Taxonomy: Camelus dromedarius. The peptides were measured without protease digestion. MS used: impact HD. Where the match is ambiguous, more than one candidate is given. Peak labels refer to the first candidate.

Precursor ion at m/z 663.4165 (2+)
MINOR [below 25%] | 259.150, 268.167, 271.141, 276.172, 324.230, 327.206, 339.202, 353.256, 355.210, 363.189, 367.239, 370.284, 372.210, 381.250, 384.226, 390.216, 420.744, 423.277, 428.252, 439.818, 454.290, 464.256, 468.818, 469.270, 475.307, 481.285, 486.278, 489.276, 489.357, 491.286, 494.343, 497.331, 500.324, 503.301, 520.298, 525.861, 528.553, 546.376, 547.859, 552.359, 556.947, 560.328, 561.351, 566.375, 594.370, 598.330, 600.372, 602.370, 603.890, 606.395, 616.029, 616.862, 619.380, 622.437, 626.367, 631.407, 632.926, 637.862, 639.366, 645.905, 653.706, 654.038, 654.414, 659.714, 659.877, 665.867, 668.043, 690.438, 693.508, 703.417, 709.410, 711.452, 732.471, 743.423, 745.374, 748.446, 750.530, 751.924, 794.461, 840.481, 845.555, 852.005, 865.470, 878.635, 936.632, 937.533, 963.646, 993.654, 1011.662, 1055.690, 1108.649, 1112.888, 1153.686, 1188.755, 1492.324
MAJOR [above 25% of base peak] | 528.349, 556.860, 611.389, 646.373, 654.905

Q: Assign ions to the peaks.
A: 268.167 is GPL internal; 271.141 is b3; 324.230 is PLI internal; 363.189 is y3; 367.239 is VGPL internal; 370.284 is IKK internal; 381.250 is GPLI internal; 423.277 is y7^2; 464.256 is b5-NH3; 481.285 is b5; 491.286 is y4; 500.324 is KKKD internal; 528.349 is y9^2; 546.376 is b10^2; 547.859 is y10-H2O^2; 556.860 is y10^2; 566.375 is a6; 594.370 is b6; 602.370 is y5-NH3; 603.890 is b11^2; 606.395 is y11^2; 619.380 is y5; 654.414 is prec-H2O^2; 654.905 is prec-NH3^2; 690.438 is b7-NH3; 693.508 is PLIIKK internal; 732.471 is y6; 845.555 is y7; 963.646 is b9; 1055.690 is y9; 1188.755 is b11-H2O

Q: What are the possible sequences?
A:
- NVGPLIIKKKDT	99%

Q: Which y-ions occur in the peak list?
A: y3, y4, y5, y6, y7, y9, y10 and y11.

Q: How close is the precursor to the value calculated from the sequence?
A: The calculated value is m/z 663.4112, and the resulting error is +8.0 ppm.

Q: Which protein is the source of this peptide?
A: CDGSH iron-sulfur domain-containing protein 1 (Cadr_000009236, A0A5N4DKB9), residues 95 to 106.

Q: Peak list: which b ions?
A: b3, b5, b6, b9, b10 and b11.